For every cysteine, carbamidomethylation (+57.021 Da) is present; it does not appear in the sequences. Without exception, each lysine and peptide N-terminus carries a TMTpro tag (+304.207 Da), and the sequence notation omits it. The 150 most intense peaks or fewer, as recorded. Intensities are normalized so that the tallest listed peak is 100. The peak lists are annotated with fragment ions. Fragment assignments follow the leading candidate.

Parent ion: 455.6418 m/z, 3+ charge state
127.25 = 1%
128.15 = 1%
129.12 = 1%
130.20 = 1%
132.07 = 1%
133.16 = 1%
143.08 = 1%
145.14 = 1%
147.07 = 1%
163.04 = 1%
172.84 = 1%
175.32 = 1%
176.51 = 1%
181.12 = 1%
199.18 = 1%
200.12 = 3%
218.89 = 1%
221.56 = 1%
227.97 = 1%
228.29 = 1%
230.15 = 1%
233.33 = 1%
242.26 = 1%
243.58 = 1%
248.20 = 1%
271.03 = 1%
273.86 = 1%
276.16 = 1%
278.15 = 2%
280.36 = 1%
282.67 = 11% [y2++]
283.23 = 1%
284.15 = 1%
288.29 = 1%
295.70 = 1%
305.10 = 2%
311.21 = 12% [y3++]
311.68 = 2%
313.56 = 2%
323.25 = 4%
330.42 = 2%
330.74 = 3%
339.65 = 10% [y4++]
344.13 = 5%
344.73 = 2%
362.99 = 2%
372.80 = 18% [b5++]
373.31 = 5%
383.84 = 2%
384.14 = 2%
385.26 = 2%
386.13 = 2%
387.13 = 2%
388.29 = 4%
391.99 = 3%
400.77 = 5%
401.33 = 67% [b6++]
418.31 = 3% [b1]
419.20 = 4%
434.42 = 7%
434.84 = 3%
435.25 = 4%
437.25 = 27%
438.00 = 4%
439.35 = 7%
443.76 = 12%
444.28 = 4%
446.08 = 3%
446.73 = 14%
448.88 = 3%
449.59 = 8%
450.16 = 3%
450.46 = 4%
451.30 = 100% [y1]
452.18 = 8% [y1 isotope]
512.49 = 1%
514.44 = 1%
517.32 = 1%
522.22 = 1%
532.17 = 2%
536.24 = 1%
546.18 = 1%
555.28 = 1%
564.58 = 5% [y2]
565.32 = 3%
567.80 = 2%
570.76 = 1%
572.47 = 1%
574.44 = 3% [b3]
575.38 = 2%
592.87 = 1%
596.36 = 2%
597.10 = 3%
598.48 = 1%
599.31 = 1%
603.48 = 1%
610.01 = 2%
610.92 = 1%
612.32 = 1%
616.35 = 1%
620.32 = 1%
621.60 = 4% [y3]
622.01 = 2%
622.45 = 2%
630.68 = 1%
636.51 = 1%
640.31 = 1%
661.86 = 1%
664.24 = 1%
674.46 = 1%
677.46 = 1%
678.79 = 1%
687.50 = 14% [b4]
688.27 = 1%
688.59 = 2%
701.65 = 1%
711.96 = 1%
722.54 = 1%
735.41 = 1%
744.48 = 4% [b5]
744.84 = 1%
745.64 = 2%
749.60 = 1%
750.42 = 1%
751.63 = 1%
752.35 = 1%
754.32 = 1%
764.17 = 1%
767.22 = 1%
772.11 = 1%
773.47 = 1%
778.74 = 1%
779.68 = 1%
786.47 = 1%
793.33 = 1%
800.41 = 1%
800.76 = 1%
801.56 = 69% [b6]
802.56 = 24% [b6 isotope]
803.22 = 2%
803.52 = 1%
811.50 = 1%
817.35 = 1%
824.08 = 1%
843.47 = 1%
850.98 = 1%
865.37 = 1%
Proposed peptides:
1) IVGLGGIK	0.99
Modified residues: only the fixed ones; Theoretical neutral mass: 1363.9048 Da; Mass error: -0.9 ppm; Protein: DNA topoisomerase (ATP-hydrolyzing) (KY5_5972c, A0A291QGQ2); Residues: 235-242; Species: Streptomyces formicae

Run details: organism=Streptomyces formicae. Experimental condition: material: whole-cell biomass; medium: SFM agar; time: 5 days growth. The proteins underwent trypsin digestion. These are CID spectra acquired on Orbitrap Eclipse. Fragment m/z values are accurate only to about 0.5.